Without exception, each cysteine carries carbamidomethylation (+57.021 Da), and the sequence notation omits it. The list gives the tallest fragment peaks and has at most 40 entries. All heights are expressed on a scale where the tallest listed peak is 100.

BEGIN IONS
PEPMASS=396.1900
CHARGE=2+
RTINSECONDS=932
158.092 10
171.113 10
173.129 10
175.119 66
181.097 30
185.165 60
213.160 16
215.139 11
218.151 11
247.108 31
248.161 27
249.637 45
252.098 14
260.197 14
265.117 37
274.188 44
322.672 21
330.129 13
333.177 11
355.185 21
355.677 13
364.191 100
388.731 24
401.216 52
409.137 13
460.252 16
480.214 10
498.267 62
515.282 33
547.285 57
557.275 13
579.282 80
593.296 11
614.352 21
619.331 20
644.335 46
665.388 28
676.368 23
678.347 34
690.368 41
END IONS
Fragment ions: 175.12 y(1) | 274.19 y(2) | 460.25 y(4) | 547.29 y(5) | 644.34 y(6) | 322.67 y(6)++ | 158.09 y(1)-NH3 | 181.10 b(2)-CH4SO | 364.19 precursor-CH4SO++
Likeliest peptide: M(ox)PSGEVR, 99%
Modifications: oxidation on M1; Chemical formula: C31H54N10O12S; Explained intensity: 32%; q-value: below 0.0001; From protein: Large ribosomal subunit protein uL2 (rplB, O66434); Protein's organism: Aquifex aeolicus; Neutral mass: 790.365 Da; Residues the ladder does not order: G4-E5

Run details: Organism: Aquifex aeolicus. Recorded for this sample: strain: VF5; material: cells; medium: SME mineral medium with thiosulfate under H2/CO2; time: late exponential phase; extract: total protein extract (5% SDS), S-Trap digestion. Enzyme used for proteolysis: trypsin. Spectra were recorded on Q Exactive using HCD fragmentation.